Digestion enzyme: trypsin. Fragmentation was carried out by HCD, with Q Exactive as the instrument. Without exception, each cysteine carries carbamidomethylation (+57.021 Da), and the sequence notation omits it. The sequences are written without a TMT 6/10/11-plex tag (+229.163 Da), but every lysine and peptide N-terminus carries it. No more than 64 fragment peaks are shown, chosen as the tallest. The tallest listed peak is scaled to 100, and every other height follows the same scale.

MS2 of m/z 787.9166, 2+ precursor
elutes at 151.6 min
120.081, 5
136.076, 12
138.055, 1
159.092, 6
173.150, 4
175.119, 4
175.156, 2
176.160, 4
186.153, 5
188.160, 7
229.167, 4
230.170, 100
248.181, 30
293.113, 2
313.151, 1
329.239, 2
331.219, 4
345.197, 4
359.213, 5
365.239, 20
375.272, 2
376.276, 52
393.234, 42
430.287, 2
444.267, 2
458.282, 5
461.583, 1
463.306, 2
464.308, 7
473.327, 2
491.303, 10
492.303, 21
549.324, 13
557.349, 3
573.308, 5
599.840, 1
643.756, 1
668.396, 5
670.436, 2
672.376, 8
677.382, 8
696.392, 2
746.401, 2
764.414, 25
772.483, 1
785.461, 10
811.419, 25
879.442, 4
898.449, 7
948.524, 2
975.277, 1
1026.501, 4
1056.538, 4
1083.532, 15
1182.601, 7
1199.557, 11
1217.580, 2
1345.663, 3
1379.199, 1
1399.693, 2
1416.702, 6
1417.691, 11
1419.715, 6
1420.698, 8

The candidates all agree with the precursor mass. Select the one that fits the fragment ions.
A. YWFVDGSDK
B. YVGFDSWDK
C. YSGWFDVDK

Option B: YVGFDSWDK. Matched b and y fragment ions: 5 for A, 15 for B and 5 for C.

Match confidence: confident, 99%
Interpreted peaks: 120.081 (imm. F), 136.076 (imm. Y), 159.092 (imm. W), 230.170 (intact tag), 365.239 (a1), 376.276 (y1), 393.234 (b1), 464.308 (a2), 491.303 (y2), 492.303 (b2), 549.324 (b3), 668.396 (a4), 677.382 (y3), 696.392 (b4), 746.401 (y4-H2O), 764.414 (y4), 811.419 (b5), 879.442 (y5), 898.449 (b6), 1026.501 (y6), 1083.532 (y7), 1182.601 (y8), 1199.557 (b8)